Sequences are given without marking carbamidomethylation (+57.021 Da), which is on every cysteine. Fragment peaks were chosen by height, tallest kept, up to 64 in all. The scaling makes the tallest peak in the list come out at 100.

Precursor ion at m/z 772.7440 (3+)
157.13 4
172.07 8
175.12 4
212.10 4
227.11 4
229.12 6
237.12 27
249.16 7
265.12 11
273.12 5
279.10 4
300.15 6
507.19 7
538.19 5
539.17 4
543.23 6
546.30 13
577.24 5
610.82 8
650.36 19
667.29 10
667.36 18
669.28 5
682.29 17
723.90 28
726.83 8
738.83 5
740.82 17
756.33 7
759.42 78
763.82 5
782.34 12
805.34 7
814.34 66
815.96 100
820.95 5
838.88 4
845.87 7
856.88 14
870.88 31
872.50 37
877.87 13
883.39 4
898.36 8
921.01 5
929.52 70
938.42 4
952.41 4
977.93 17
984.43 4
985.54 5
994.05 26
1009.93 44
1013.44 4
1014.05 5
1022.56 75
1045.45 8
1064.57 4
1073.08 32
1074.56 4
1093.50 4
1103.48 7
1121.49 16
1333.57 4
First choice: GNTGENLLALLEGRLDNVVYR
Match probability: 0.99
Modifications: none
Elemental formula: C100H166N30O33
Calculated monoisotopic mass: 2315.2234 Da
Mass error: -5.7 ppm
Share of listed intensity explained: 56%
Bond coverage: 13 of 20
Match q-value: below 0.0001
Precursor neutral mass: 2315.210 Da
Peak annotations:
815.96 y_14^2
759.42 y_13^2
1022.56 y_18^2
929.52 y_16^2
872.50 y_15^2
1073.08 y_19^2
723.90 y_12^2
994.05 y_17^2
650.36 y_5
667.36 y_11^2
546.30 y_9^2
610.82 y_10^2
172.07 b_2
300.15 int. LEG
229.12 int. LD
273.12 b_3
921.01 y_16-17^2
669.28 b_7-17
985.54 y_17-17^2
1014.05 y_18-17^2
175.12 y_1
1074.56 y_9-17
1064.57 y_19-17^2

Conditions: The proteins were cleaved with trypsin. The instrument in this experiment was Orbitrap Fusion Lumos; ions were fragmented by HCD.